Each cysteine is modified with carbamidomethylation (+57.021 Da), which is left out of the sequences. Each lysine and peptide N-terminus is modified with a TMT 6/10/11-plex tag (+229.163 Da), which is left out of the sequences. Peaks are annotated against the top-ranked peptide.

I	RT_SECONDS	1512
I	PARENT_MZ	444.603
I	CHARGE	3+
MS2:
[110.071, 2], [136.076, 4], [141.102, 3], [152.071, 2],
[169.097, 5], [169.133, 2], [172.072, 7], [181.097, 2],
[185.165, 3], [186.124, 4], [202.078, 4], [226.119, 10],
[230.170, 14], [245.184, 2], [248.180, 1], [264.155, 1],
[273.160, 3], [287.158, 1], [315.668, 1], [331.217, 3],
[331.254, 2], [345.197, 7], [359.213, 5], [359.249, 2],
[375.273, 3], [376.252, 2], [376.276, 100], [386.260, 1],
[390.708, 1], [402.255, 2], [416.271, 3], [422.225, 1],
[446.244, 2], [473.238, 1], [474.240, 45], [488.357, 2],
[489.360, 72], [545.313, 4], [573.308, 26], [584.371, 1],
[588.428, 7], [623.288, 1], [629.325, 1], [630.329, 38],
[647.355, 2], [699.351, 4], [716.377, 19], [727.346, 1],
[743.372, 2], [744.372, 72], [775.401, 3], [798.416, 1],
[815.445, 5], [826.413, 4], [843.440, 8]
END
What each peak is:
376.276: y1
489.360: y2
245.184: y2++
588.428: y3
359.213: b1
474.240: b2
573.308: b3
630.329: b4
744.372: b5
843.440: b6
359.249: y1-NH3
727.346: b5-NH3
826.413: b6-NH3
331.217: a1
446.244: a2
545.313: a3
716.377: a5
815.445: a6
172.072: int(GN)
230.170: whole tag
Candidates, best first:
#1 EDVGNVIK (prob. 99%)
Modifications: only the fixed ones
Chemical formula: C53[13C]8H104N12[15N]2O18
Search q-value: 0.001
Measured neutral mass: 1330.787 Da
Residues whose order the peaks leave open: none

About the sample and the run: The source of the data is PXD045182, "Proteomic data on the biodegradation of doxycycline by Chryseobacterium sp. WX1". Source species: Chryseobacterium sp. P567. Sample conditions: strain: WX1; material: cells; time: 24 h; medium: doxycycline degradation medium. Digestion enzyme: trypsin. Mass spectrometer: Orbitrap Exploris 480. Fragmentation method: HCD.